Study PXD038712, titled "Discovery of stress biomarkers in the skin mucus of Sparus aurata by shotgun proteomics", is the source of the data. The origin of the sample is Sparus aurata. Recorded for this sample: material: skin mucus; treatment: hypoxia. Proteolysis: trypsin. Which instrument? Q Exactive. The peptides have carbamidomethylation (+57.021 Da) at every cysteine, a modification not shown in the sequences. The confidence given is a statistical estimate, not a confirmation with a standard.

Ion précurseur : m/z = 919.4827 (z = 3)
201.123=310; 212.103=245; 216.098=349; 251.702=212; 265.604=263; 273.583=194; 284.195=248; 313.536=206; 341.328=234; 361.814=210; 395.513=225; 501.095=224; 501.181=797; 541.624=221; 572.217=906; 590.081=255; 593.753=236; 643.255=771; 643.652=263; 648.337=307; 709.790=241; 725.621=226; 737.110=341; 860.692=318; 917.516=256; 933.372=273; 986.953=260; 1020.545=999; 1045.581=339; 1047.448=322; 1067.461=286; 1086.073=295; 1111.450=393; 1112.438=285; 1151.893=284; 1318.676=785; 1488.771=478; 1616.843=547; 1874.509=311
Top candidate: GLLSSQMPNLVQGIGTDQGMAEILRK
Estimated confidence: 0.90
Formula: C117H202N34O38S2 | Calculated monoisotopic mass: 2755.4361 Da | Precursor error: -3.6 ppm | Explained intensity: 28% | Backbone bonds with an ion: 8 of 25 | Order not fixed by the main ion series: G1-L3, S4-Q6, P8-V11, G13-I14, G15-D17, G19-K26
Annotation: 284.195: b3 | 917.516: y8 | 1020.545: y19^2+ | 1045.581: y9 | 1086.073: y20^2+ | 1318.676: y12 | 1488.771: y14 | 1616.843: y15